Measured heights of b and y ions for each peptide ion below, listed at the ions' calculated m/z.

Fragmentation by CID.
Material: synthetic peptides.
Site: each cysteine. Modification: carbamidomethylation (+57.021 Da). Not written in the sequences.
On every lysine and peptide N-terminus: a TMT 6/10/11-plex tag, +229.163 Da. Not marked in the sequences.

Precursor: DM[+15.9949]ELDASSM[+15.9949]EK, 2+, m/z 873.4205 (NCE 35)
345.20	180	b(1)
376.28	220	y(1)
492.23	40	b(2)
505.32	90	y(2)
621.28	140	b(3)
652.35	60	y(3)
701.33	10	y(10)(2+)
734.36	130	b(4)
739.39	110	y(4)
826.42	160	y(5)
849.39	999	b(5)
897.45	869	y(6)
920.42	110	b(6)
1007.46	90	b(7)
1012.48	140	y(7)
1094.49	30	b(8)
1125.57	160	y(8)
1241.52	30	b(9)
1254.61	50	y(9)
1370.57	140	b(10)
1401.64	120	y(10)

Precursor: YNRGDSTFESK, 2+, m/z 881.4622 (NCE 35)
376.28	80	y(1)
393.23	30	b(1)
463.31	320	y(2)
464.25	70	y(6)(2+)
507.28	30	b(2)
585.79	20	b(8)(2+)
592.35	60	y(3)
628.33	40	y(9)(2+)
650.31	70	b(9)(2+)
663.38	110	b(3)
685.35	50	y(10)(2+)
693.83	30	b(10)(2+)
720.40	20	b(4)
739.42	90	y(4)
835.43	999	b(5)
840.47	90	y(5)
922.46	30	b(6)
927.50	889	y(6)
1023.51	20	b(7)
1042.53	30	y(7)
1099.55	170	y(8)
1170.57	40	b(8)
1255.65	20	y(9)
1299.62	240	b(9)
1369.69	30	y(10)
1386.65	40	b(10)

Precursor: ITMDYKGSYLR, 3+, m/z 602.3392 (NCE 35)
175.12	20	y(1)
343.25	50	b(1)
444.30	20	b(2)
476.79	10	y(6)(2+)
538.30	10	y(4)
558.32	999	y(7)(2+)
575.34	30	b(3)
595.32	10	y(5)
605.85	10	b(6)(2+)
615.84	10	y(8)(2+)
634.36	30	b(7)(2+)
677.88	100	b(8)(2+)
681.36	20	y(9)(2+)
690.37	400	b(4)
731.88	180	y(10)(2+)
759.41	210	b(9)(2+)
815.95	160	b(10)(2+)